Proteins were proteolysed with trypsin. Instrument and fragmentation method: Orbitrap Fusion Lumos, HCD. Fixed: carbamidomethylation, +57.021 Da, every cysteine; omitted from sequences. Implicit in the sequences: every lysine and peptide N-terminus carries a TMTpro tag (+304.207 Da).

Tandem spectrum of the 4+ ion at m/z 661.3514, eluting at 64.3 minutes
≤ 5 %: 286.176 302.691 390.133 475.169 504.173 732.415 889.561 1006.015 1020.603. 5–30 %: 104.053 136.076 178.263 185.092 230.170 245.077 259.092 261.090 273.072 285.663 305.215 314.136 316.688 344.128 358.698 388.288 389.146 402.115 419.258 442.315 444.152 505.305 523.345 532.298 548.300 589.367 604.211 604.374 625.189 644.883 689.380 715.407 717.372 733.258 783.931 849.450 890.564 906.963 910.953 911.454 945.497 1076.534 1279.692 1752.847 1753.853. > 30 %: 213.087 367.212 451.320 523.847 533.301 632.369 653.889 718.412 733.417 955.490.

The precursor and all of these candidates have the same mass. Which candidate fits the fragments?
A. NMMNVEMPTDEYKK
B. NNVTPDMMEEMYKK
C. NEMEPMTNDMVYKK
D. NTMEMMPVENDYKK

B; NNVTPDMMEEMYKK.

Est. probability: 99%
Fragment ions:
451.320	y1 +K
442.315	y2^2+ +K
523.847	y3^2+ +Y
589.367	y4^2+ +M
653.889	y5^2+ +E
718.412	y6^2+ +E
783.931	y7^2+ +M
849.450	y8^2+ +M
906.963	y9^2+ +D
955.490	y10^2+ +P
1006.015	y11^2+ +T
419.258	b1 +N
533.301	b2 +N
632.369	b3 +V
733.417	b4 +T
945.497	b6 +PD
1076.534	b7 +M
644.883	y5-18^2+
715.407	b4-18
505.305	a2
604.374	a3
185.092	internal PD-28
213.087	internal PD
259.092	internal EE
261.090	internal ME
314.136	internal TPD
344.128	internal PDM
390.133	internal MEE
475.169	internal PDMM
604.211	internal PDMME
733.258	internal PDMMEE
104.053	imm. M
136.076	imm. Y
305.215	whole tag